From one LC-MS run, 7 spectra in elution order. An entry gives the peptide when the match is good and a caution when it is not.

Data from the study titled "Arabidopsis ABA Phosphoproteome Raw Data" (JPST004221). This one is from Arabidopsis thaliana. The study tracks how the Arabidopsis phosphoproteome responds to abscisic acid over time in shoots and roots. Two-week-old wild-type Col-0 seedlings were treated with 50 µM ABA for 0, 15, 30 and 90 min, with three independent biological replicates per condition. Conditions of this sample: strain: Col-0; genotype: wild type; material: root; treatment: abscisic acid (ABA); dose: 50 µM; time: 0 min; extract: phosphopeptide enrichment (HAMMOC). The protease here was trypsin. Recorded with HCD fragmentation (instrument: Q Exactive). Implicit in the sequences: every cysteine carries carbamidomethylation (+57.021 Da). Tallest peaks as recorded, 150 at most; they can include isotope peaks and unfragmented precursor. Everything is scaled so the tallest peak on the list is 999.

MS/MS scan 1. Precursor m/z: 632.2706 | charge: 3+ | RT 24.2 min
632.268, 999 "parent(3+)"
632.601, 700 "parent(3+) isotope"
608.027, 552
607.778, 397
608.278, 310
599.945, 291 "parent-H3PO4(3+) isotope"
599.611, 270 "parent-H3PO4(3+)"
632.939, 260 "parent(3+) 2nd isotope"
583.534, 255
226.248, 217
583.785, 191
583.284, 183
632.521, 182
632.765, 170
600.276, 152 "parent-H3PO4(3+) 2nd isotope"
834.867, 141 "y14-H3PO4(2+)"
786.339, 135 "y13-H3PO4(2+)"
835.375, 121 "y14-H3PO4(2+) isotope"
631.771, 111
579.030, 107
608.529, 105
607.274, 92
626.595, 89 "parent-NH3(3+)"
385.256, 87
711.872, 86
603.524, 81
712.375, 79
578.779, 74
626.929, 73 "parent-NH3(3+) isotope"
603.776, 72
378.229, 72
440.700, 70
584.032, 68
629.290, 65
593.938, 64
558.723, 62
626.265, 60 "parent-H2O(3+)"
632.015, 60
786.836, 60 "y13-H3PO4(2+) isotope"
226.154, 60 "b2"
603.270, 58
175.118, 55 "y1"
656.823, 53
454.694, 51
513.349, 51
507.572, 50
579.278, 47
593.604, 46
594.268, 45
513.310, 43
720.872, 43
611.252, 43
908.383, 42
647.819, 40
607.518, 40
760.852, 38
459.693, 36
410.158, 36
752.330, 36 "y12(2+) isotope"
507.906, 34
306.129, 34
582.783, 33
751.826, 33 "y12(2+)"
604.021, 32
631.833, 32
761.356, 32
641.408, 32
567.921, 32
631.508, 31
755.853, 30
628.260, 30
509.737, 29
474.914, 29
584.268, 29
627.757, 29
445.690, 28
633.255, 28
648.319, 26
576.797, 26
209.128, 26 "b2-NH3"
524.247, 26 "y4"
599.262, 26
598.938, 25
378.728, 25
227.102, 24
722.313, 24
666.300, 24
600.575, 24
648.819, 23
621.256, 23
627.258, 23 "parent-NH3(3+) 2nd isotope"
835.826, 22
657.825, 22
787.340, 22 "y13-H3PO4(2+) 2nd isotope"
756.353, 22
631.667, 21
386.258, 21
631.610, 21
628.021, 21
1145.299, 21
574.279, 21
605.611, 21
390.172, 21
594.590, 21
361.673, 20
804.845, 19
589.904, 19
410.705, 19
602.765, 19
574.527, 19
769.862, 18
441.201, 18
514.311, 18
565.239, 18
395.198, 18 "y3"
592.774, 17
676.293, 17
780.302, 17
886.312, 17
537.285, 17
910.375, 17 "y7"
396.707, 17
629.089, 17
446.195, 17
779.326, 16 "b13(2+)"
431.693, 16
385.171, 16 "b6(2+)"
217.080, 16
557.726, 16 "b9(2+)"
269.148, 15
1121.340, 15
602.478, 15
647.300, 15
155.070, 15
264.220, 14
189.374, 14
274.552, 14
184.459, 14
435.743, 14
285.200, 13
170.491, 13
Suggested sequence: KPS[Phospho]YGRSEEQEEGYR [0.98]

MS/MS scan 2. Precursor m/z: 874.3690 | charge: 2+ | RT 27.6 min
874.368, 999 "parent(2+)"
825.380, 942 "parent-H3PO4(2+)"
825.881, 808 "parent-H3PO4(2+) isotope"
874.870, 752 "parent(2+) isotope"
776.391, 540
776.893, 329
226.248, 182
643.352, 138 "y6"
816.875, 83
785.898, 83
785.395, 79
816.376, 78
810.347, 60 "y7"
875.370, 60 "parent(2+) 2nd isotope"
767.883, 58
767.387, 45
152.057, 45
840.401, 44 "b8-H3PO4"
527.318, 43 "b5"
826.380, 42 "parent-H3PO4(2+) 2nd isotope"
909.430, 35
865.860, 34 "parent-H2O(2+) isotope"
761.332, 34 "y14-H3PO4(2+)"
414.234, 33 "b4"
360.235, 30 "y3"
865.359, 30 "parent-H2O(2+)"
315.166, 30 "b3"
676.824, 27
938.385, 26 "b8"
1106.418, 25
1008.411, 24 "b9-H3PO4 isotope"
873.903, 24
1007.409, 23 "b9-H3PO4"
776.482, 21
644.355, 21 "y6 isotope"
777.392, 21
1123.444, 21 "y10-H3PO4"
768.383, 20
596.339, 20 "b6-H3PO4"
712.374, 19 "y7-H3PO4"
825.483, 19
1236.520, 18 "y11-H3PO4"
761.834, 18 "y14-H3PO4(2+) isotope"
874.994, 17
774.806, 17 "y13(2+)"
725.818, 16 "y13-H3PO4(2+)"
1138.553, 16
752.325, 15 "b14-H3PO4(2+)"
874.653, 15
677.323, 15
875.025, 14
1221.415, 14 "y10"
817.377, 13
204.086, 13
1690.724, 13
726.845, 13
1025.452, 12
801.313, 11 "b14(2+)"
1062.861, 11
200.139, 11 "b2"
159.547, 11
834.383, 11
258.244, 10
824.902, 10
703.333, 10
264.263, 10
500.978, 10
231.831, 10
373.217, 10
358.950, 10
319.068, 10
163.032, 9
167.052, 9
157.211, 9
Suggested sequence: KADVLS[Phospho]EDS[Phospho]PGEGRK [0.99]

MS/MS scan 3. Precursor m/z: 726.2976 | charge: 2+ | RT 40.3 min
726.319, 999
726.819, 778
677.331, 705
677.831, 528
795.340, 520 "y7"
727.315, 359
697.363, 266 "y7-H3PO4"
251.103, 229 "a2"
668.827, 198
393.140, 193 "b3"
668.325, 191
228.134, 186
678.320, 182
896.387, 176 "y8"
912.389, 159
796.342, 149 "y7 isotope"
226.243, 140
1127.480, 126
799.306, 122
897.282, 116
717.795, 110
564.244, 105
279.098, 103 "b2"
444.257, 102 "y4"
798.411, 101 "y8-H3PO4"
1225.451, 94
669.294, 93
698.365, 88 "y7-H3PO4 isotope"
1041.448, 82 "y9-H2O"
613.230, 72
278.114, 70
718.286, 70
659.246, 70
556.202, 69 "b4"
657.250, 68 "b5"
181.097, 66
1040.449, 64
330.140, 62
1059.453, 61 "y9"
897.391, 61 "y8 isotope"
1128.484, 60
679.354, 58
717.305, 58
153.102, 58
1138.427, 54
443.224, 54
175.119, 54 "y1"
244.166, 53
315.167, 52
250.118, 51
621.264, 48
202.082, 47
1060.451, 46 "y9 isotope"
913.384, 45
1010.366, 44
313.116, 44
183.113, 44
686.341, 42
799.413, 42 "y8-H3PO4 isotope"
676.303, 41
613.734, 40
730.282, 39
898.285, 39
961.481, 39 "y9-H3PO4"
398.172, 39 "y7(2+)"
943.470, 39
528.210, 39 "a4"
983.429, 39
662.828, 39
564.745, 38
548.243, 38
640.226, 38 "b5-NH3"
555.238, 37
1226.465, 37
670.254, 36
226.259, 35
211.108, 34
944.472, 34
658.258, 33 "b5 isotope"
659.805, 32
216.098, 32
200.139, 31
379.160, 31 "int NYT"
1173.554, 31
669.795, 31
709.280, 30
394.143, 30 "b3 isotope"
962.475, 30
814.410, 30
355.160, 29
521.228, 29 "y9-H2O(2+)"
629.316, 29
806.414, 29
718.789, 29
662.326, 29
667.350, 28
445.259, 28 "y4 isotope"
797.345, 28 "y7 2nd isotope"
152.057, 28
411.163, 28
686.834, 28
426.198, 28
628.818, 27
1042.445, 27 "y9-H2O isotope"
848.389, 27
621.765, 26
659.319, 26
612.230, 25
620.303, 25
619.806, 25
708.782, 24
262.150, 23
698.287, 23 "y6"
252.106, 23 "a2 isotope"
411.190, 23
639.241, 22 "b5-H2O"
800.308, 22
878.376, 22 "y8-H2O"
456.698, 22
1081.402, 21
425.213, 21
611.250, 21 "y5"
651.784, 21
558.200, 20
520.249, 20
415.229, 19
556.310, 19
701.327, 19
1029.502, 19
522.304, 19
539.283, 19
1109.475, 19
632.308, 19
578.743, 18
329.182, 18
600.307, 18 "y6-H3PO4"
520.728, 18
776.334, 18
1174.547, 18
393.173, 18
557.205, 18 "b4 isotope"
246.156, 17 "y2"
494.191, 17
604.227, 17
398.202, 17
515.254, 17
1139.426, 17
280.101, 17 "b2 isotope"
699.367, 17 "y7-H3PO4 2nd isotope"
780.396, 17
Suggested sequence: DYNYTPSS[Phospho]PTAR [0.95]

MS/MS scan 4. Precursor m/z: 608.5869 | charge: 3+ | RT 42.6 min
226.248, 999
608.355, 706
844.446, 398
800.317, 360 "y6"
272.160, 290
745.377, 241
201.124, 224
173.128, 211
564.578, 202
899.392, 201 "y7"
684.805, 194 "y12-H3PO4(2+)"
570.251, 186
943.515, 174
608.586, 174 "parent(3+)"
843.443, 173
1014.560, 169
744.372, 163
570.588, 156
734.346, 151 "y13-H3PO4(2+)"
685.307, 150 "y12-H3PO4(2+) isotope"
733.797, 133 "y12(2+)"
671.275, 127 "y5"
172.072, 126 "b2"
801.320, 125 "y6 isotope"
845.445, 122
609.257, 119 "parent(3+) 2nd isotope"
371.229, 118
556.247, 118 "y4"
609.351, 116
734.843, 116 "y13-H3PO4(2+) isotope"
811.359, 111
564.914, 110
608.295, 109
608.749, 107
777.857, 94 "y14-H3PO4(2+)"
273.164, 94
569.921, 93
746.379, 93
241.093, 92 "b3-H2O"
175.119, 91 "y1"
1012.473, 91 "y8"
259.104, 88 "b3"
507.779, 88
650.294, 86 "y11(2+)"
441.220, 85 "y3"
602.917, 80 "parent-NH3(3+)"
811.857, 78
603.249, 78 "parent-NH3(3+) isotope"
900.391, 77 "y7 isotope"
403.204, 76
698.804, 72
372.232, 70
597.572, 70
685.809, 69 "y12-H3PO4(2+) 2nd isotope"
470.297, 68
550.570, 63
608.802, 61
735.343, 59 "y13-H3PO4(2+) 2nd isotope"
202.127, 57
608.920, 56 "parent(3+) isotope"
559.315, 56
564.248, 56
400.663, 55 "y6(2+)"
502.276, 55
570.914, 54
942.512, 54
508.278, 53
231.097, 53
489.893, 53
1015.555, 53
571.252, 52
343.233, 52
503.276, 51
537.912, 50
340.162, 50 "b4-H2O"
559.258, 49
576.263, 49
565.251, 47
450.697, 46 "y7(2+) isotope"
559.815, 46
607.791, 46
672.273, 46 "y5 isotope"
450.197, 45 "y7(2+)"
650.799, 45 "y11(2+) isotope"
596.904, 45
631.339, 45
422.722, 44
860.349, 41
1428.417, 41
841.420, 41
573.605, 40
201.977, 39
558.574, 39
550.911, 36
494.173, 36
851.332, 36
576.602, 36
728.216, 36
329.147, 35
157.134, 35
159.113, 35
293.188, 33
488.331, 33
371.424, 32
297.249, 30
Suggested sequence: NGSVS[Phospho]GTELVEDDHER [0.95]

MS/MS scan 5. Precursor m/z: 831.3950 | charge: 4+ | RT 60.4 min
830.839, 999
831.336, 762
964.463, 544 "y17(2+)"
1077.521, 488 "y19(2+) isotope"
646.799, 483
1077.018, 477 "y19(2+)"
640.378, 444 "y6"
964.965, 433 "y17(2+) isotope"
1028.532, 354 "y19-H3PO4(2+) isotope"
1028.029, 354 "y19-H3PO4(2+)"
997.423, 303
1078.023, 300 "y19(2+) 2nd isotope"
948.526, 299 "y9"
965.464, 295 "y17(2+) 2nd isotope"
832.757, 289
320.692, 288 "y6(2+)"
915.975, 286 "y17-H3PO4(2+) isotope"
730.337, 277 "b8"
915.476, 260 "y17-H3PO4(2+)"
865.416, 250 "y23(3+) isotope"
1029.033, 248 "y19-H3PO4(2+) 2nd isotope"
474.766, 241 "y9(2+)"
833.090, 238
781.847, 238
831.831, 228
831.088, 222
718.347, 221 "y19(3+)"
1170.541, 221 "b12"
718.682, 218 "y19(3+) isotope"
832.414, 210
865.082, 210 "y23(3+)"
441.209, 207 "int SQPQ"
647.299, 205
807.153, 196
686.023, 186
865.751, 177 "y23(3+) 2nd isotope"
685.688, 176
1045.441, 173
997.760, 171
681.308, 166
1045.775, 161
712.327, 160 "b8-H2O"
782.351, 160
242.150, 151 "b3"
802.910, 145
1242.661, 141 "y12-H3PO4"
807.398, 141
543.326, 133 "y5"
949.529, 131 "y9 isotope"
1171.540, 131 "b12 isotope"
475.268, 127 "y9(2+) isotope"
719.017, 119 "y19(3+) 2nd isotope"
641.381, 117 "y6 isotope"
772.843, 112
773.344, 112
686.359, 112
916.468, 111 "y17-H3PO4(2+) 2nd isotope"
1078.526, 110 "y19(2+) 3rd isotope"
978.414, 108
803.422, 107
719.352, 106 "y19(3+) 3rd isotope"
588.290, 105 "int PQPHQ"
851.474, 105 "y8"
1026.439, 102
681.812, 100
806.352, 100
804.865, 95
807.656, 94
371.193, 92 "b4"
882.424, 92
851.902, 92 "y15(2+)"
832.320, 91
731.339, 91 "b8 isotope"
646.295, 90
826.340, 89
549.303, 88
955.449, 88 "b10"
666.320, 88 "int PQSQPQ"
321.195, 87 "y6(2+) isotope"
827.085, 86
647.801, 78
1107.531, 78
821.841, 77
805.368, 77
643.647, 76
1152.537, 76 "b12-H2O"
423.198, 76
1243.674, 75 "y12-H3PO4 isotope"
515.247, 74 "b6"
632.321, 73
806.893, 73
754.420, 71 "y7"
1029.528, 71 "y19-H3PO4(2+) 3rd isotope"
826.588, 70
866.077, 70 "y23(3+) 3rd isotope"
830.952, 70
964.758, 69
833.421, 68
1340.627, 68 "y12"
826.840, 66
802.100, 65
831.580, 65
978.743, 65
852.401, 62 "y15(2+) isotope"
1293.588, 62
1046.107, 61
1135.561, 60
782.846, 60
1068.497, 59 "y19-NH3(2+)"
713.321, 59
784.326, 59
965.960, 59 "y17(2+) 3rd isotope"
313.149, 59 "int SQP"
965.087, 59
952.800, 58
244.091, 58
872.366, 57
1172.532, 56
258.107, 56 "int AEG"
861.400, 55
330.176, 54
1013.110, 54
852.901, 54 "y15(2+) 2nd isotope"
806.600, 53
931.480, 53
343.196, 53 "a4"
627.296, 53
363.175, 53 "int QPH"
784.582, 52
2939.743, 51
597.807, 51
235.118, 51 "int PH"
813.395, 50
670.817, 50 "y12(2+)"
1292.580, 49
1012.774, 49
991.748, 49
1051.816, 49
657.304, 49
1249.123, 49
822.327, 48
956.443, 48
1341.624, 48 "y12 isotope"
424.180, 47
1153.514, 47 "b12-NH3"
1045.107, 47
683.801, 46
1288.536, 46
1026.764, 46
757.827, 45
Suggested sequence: GIAEGSSQPQSQPQPQPHQPQS[Phospho]PPNPPALSR [0.99]

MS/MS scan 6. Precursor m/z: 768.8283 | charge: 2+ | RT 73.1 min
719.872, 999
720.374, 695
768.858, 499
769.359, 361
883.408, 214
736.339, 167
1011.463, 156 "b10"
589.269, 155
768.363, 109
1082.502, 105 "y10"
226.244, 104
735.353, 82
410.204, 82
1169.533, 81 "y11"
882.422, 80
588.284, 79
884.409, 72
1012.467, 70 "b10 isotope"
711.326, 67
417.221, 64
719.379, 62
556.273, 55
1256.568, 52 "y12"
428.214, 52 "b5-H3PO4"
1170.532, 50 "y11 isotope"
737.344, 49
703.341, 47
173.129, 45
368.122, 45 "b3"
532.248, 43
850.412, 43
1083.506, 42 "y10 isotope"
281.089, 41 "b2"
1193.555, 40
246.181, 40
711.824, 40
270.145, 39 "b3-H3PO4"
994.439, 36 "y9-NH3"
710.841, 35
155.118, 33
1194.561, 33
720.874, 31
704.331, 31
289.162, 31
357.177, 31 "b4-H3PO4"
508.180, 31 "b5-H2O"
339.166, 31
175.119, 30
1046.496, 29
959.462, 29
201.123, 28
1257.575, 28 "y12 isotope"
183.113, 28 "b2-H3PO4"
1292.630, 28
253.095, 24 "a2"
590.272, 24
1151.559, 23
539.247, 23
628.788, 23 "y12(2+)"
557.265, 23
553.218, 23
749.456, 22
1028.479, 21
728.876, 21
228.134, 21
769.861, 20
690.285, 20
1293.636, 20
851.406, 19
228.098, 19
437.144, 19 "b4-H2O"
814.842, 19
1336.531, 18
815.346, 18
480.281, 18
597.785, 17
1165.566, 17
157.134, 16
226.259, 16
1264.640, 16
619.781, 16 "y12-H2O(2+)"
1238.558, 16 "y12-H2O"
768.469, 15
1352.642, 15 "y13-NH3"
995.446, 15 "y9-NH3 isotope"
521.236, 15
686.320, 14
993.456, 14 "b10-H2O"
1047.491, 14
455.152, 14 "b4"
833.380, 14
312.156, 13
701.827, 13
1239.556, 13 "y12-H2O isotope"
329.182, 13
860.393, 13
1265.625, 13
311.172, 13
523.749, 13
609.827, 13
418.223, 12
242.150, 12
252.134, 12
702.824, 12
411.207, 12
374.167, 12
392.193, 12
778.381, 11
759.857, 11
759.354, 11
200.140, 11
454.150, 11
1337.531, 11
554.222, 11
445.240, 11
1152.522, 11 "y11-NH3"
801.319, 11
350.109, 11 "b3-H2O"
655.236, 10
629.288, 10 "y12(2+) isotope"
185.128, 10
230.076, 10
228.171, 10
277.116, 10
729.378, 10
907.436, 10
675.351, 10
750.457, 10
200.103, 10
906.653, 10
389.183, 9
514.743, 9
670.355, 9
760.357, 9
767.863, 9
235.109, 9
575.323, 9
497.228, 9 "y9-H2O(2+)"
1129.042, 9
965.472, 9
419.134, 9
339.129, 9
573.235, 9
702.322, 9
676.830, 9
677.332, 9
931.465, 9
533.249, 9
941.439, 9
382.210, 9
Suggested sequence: S[Phospho]LSSASTILAPDS[Phospho]K [0.80]

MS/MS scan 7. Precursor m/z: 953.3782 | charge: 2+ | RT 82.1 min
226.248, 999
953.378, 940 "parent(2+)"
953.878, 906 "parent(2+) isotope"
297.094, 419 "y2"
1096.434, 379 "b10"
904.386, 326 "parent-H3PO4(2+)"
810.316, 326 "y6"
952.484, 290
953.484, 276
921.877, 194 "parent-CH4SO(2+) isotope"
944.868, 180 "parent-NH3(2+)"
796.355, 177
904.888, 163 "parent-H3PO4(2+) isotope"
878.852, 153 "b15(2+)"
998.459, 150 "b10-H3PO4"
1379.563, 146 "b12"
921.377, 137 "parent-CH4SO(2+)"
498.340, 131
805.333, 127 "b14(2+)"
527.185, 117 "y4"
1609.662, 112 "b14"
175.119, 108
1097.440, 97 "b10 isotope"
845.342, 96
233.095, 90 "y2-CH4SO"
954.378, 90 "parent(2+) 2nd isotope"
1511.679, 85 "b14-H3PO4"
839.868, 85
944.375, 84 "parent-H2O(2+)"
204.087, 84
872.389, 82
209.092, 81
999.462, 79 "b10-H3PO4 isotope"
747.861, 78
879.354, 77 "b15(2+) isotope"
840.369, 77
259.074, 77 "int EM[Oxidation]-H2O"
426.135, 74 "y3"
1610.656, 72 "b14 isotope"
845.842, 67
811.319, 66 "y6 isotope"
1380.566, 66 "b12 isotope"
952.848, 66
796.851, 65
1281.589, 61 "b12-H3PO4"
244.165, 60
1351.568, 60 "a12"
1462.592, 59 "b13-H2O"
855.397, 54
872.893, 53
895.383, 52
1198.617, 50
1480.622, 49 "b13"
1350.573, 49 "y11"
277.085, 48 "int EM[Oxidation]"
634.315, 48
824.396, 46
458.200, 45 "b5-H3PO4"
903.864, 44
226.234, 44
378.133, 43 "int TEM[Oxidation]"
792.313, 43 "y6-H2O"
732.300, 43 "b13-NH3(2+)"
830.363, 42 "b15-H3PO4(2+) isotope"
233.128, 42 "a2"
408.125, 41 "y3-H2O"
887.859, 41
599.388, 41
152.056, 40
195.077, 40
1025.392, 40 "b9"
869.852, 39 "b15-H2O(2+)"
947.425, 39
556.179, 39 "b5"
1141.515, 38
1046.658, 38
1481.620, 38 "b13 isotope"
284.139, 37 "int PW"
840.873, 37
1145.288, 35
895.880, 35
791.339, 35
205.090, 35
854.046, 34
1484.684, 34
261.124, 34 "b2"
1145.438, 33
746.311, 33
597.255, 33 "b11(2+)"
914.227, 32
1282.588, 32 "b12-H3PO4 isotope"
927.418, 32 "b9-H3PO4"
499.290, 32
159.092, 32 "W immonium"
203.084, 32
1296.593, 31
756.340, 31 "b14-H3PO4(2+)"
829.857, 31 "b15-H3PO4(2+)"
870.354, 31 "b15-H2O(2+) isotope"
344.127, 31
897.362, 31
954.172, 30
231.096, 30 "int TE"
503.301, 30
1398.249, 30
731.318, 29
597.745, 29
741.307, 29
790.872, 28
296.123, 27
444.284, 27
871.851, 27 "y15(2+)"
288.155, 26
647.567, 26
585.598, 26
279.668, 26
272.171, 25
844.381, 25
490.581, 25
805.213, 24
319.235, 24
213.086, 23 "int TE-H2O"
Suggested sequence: YPAGS[Phospho]PKDEAPWTEM[Oxidation]M [0.99]